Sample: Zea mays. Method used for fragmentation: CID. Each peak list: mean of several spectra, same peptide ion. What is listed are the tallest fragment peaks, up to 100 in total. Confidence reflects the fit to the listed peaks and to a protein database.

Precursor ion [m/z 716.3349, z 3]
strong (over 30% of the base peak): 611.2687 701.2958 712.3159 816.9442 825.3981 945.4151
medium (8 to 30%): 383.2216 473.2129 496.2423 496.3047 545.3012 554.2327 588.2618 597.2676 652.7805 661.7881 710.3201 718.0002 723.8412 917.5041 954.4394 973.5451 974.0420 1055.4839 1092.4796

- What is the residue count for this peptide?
  18 residues in total.

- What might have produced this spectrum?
  PTHSMFPFFTELTDAYSR (confidence 0.99)

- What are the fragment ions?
  496.2423	y4
611.2687	y5 +D
712.3159	y6 +T
825.3981	y7 +L
954.4394	y8 +E
1055.4839	y9 +T
723.8412	y12++ +PFF
554.2327	b5
701.2958	b6 +F
945.4151	b8 +PF
473.2129	b8++
1092.4796	b9 +F
597.2676	b10++ +T
661.7881	b11++ +E
588.2618	b10-H2O++
652.7805	b11-H2O++
710.3201	parent-H2O+++

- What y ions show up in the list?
  y4, y5, y6, y7, y8, y9 and y12.

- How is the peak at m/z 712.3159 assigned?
  Identity of m/z 712.3159: y6 - the last 6 residues (TDAYSR), charge 1+.